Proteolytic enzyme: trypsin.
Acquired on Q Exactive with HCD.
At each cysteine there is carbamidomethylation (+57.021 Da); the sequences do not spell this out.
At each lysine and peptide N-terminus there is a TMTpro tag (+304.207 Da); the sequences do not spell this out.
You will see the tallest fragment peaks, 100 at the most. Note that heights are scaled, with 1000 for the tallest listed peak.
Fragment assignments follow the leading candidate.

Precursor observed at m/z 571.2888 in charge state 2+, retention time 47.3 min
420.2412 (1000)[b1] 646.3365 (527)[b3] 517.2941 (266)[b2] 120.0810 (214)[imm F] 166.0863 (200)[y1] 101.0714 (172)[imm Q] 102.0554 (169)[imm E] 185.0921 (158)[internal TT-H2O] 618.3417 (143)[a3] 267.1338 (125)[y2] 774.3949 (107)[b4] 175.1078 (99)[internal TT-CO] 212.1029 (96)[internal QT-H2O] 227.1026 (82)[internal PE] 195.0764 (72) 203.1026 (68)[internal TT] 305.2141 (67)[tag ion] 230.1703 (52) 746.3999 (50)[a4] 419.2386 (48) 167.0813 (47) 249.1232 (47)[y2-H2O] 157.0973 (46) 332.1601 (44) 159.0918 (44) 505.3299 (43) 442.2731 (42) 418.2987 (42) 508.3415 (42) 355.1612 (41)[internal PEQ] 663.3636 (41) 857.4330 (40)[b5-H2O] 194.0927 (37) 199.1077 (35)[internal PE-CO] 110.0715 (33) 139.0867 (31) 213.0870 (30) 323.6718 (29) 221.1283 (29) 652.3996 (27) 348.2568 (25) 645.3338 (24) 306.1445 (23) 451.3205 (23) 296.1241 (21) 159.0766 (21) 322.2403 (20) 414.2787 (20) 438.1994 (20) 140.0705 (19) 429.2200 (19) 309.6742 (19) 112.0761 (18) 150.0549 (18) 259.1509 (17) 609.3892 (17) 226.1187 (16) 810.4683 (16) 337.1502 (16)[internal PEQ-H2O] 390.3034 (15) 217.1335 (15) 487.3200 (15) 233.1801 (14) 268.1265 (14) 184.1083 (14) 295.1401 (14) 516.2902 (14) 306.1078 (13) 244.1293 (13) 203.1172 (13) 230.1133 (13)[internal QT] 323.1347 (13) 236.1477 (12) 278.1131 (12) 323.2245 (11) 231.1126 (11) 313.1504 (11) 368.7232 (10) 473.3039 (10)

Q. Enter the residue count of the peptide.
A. Length: 7 residues.

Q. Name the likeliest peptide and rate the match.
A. DPEQTTF (98%)

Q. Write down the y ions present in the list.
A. y1 and y2.

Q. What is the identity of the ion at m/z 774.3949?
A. The identity of the m/z 774.3949 peak is b4: the first 4 residues (DPEQ), charge 1+.

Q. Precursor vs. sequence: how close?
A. The mass error is +0.6 ppm, as the calculated m/z is 571.2885.